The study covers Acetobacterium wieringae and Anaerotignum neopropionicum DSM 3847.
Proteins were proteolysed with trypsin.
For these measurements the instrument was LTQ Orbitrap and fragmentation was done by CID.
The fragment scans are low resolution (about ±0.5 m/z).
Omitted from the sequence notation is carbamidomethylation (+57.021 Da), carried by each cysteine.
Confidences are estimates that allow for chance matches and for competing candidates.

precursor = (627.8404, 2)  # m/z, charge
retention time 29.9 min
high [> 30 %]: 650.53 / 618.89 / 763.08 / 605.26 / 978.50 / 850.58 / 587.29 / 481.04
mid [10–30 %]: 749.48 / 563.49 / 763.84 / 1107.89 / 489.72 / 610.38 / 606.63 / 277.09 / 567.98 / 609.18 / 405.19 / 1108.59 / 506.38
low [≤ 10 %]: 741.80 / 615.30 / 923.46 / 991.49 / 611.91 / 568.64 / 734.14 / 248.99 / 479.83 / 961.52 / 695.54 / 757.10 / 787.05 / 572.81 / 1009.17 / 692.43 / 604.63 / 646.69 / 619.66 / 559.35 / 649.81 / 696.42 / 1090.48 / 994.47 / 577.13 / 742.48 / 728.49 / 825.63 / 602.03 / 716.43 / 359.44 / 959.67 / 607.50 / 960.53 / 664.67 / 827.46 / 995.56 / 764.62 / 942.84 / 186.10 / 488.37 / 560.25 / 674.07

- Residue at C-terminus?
  Lysine, written K.

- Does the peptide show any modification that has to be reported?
  None to report.

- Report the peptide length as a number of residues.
  Its length is 11 residues.

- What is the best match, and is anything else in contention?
  FEQTVSGFIVK, near certain, 99%

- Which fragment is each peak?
  - 359.44: y3
- 563.49: y5
- 650.53: y6
- 850.58: y8
- 978.50: y9
- 489.72: y9^2
- 1107.89: y10
- 277.09: b2
- 405.19: b3
- 605.26: b5
- 692.43: b6
- 1108.59: b10
- 961.52: y9-NH3
- 481.04: y9-H2O^2
- 587.29: b5-H2O
- 991.49: b9-H2O
- 506.38: y4 or b4
- 749.48: y7 or b7
- 618.89: precursor-H2O^2

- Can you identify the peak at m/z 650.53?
  That's y6 at m/z 650.53, in other words the last 6 residues (SGFIVK), charge 1+.

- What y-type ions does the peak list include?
  y3, y5, y6, y8, y9 and y10.

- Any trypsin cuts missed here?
  None present.